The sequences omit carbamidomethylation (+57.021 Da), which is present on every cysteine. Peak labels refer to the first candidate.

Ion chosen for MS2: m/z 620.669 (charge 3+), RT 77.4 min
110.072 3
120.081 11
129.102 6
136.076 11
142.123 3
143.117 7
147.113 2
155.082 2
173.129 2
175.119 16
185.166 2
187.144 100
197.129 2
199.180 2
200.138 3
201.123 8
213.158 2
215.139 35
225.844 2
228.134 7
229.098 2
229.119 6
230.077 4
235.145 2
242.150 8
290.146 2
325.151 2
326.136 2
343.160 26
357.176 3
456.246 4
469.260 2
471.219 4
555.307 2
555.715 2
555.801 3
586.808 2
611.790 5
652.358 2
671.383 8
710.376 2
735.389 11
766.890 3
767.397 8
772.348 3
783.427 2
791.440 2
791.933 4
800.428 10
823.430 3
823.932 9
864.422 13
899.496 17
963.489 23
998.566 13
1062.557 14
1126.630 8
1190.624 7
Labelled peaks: 175.12 is y1 +R | 290.15 is y2 +D | 735.39 is y6 | 864.42 is y7 +E | 963.49 is y8 +V | 1062.56 is y9 +V | 1190.62 is y10 +Q | 652.36 is y11²⁺ +L | 766.89 is y13²⁺ +ND | 823.43 is y14²⁺ +L | 215.14 is b2 +TL | 671.38 is y6-CH4SO | 800.43 is y7-CH4SO | 899.50 is y8-CH4SO | 998.57 is y9-CH4SO | 586.81 is y10-H2O²⁺ | 197.13 is b2-H2O | 187.14 is a2 | 200.14 is int LN-CO | 201.12 is int DL-CO | 228.13 is int LN | 229.12 is int DL | 230.08 is int ND | 242.15 is int LQ | 343.16 is int LND | 357.18 is int DLQ | 456.25 is int LLND | 471.22 is int NDLQ
Candidates, best first: {"TLLNDLQVVEGM(ox)KLDR": "very strong"}
PTMs: oxidation on M12
Bond coverage: 10 of 15
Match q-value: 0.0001
Species: Solanum lycopersicum
Neutral mass: 1858.985 Da
Stretches of unproven order: T1-L2, N4-D5, G11-L14

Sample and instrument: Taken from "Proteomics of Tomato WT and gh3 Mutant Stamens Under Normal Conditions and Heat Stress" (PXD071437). Organism: Solanum lycopersicum. Sample conditions: strain: Micro-Tom; material: stamens from 10 mm floral buds. Digestion of the proteins employed trypsin. Tandem mass spectra were obtained on Q Exactive.